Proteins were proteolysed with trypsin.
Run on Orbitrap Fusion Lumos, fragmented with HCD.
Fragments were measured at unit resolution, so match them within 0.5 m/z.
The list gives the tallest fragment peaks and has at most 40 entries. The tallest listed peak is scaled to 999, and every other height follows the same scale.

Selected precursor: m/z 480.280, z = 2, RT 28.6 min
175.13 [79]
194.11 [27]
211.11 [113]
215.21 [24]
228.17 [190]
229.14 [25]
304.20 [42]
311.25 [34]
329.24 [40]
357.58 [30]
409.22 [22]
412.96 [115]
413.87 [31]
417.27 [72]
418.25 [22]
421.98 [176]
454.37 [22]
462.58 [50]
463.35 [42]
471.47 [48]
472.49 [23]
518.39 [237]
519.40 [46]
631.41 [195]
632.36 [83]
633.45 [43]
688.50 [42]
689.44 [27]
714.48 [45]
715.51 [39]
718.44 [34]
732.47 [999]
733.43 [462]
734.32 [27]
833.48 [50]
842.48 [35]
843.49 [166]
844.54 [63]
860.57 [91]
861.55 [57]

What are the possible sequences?
VQTLTIER
Probability: 99%
Other possibilities: -

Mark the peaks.
y1 175.13
b2-NH3 211.11
b2 228.17
y2 304.20
b3-H2O 311.25
b3 329.24
y3 417.27
y3 iso1 418.25
y7-H2O^2 421.98
parent-H2O^2 471.47
y4 518.39
y4 iso1 519.40
y5 631.41
y5 iso1 632.36
y6-H2O 714.48
y6 732.47
y6 iso1 733.43
y7-H2O 842.48
y7-NH3 843.49
y7-NH3 iso1 844.54
y7 860.57
y7 iso1 861.55

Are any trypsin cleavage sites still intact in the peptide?
Count: 0.

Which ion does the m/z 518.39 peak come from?
m/z 518.39 is labelled y4, which refers to the last 4 residues (TIER), charge 1+.

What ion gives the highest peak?
Identity of m/z 732.47: y6 - the last 6 residues (TLTIER), charge 1+.

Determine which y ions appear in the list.
y1, y2, y3, y4, y5, y6 and y7.